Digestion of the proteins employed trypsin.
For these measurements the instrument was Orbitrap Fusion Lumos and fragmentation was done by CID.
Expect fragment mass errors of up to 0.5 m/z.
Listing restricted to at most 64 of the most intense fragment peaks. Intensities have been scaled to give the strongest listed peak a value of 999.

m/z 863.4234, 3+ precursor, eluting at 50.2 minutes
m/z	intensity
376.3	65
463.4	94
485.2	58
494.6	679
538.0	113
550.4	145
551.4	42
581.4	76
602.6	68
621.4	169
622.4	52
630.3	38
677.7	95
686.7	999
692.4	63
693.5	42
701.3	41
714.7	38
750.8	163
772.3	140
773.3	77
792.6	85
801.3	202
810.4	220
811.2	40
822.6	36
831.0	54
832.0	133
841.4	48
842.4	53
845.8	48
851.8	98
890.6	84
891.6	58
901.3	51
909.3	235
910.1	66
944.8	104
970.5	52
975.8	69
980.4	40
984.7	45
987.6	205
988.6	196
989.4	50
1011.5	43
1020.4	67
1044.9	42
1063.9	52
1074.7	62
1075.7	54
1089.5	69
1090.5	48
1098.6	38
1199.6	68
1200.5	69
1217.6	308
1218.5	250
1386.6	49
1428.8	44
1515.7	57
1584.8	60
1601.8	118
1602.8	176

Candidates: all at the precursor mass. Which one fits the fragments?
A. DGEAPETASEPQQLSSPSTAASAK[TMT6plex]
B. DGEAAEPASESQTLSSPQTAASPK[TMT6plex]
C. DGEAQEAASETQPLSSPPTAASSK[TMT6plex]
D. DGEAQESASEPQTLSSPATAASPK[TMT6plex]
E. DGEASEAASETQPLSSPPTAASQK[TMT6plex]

It's C: DGEAQEAASETQPLSSPPTAASSK[TMT6plex].

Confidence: confident, 99%
Peak identities:
  376.3 y1
  463.4 y2
  550.4 y3
  621.4 y4
  692.4 y5
  890.6 y7
  987.6 y8
  494.6 y8++
  1074.7 y9
  538.0 y9++
  581.4 y10++
  686.7 y12++
  750.8 y13++
  909.3 y16++
  944.8 y17++
  630.3 b6
  701.3 b7
  772.3 b8
  1089.5 b11
  1217.6 b12
  1601.8 b16
  984.7 b20++
  677.7 y12-H2O++
  842.4 b9-NH3
  1200.5 b12-NH3
  1584.8 b16-NH3
  792.6 b16-H2O++ or y14-NH3++
  801.3 b16++ or y14++
  551.4 y3 isotope
  622.4 y4 isotope
  773.3 b8 isotope
  891.6 y7 isotope
  1090.5 b11 isotope
  1218.5 b12 isotope